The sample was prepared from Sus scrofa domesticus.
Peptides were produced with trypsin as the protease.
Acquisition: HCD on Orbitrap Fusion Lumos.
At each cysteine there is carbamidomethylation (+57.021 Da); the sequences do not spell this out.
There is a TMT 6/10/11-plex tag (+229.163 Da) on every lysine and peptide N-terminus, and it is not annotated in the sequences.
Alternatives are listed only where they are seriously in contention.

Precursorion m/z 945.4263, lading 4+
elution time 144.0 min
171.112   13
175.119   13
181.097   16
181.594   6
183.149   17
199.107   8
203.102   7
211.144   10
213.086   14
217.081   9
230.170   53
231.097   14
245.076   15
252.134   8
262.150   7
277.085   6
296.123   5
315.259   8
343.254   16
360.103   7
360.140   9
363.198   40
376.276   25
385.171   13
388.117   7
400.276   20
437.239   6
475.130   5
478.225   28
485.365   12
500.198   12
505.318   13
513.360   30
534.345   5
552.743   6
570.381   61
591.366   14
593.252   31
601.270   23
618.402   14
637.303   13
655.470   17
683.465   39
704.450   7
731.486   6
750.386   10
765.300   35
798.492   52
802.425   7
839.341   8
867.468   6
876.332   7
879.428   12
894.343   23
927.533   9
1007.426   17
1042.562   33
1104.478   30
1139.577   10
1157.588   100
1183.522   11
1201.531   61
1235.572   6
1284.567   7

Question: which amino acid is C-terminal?
R = arginine.

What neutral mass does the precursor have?
A neutral mass of 3777.676 Da follows from (m/z − 1.00728) × 4.

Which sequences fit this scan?
LGLGIDEDDPTADDSSAAVTEEM[Oxidation]PPLEGDDDTSR
ID confidence: 99%

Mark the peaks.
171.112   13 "int. GL"
175.119   13 "y1"
181.097   16 "int. PT-H2O"
181.594   6 "unknown"
183.149   17 "int. PL-CO"
199.107   8 "int. PT"
203.102   7 "int. TE-CO"
211.144   10 "int. PL"
213.086   14 "int. DP"
217.081   9 "int. DT"
230.170   53 "tag ion"
231.097   14 "int. TE"
245.076   15 "int. DE"
252.134   8 "unknown"
262.150   7 "y2"
277.085   6 "int. EM[Oxidation]"
296.123   5 "unknown"
315.259   8 "a1"
343.254   16 "b1"
360.103   7 "int. DED"
360.140   9 "int. TEE"
363.198   40 "y3"
376.276   25 "unknown"
385.171   13 "int. DPTA"
388.117   7 "unknown"
400.276   20 "b2"
437.239   6 "int. PPLE"
475.130   5 "int. DEDD"
478.225   28 "y4"
485.365   12 "a3"
500.198   12 "int. PTADD"
505.318   13 "unknown"
513.360   30 "b3"
534.345   5 "unknown"
552.743   6 "y10^2"
570.381   61 "b4"
591.366   14 "unknown"
593.252   31 "y5"
601.270   23 "y11^2"
618.402   14 "unknown"
637.303   13 "unknown"
655.470   17 "a5"
683.465   39 "b5"
704.450   7 "unknown"
731.486   6 "unknown"
750.386   10 "unknown"
765.300   35 "y7"
798.492   52 "b6"
802.425   7 "unknown"
839.341   8 "unknown"
867.468   6 "unknown"
876.332   7 "y8-H2O"
879.428   12 "unknown"
894.343   23 "y8"
927.533   9 "b7"
1007.426   17 "y9"
1042.562   33 "b8"
1104.478   30 "y10"
1139.577   10 "b9-H2O"
1157.588   100 "b9"
1183.522   11 "y11-H2O"
1201.531   61 "y11"
1235.572   6 "unknown"
1284.567   7 "y12-CH4SO"
Further peaks fit a co-eluting peptide: DYEIENQNPLASPTNTLLGSAK (3+), giving 376.276 [y1], 534.345 [y3], 591.366 [y4], 637.303 [b3], 704.450 [y5], 750.386 [b4], 879.428 [b5], 1235.572 [b8]